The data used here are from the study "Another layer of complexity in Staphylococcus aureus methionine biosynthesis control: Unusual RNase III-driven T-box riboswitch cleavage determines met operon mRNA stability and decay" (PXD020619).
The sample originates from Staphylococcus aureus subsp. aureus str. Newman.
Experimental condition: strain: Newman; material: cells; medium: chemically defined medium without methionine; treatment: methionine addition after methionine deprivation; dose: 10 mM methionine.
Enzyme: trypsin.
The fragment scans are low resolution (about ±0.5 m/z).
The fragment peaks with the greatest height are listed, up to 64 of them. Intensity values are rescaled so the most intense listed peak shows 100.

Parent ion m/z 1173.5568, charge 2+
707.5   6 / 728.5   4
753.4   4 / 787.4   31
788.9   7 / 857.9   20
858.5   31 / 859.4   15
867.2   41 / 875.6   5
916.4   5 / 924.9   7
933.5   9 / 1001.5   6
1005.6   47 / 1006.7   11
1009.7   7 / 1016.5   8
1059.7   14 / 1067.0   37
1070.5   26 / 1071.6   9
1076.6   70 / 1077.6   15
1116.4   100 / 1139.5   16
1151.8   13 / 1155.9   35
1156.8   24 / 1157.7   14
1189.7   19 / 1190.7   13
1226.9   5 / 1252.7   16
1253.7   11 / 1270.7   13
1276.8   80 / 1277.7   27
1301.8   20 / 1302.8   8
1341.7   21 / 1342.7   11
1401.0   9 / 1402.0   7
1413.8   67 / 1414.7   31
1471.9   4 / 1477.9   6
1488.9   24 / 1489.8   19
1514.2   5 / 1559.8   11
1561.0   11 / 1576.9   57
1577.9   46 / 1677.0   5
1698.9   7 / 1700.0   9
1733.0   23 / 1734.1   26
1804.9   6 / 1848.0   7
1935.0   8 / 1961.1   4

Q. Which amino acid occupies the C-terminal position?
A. R, that is, arginine.

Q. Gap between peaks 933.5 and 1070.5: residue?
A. Gap of 137.0 observed, consistent with residue mass 137.1 for histidine (H).

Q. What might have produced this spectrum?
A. DVGNIDGVYHSIAFANMEDLR(+10.01)
Match confidence: 0.99

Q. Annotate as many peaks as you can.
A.
y12^2+ 707.5
b8-17 753.4
y6 787.4
y13^2+ 788.9
y7 858.5
y7 13C 859.4
y15^2+ 867.2
b9-17 916.4
b9 933.5
y8 1005.6
y8 13C 1006.7
y9-17 1059.7
y19^2+ 1067.0
b10 1070.5
b10 13C 1071.6
y9 1076.6
y9 13C 1077.6
y20^2+ 1116.4
y10 1189.7
y10 13C 1190.7
b12-18 1252.7
b12 1270.7
y11 1276.8
y11 13C 1277.7
b13 1341.7
b13 13C 1342.7
y12 1413.8
y12 13C 1414.7
b14-17 1471.9
b14 1488.9
b14 13C 1489.8
b15 1559.8
b15 13C 1561.0
y13 1576.9
y13 13C 1577.9
y15 1733.0
y15 13C 1734.1
b17 1804.9
y16 1848.0
y17 1961.1

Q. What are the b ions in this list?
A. b9, b10, b12, b13, b14, b15 and b17.

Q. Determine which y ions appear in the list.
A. y6, y7, y8, y9, y10, y11, y12, y13, y15, y16, y17, y19 and y20.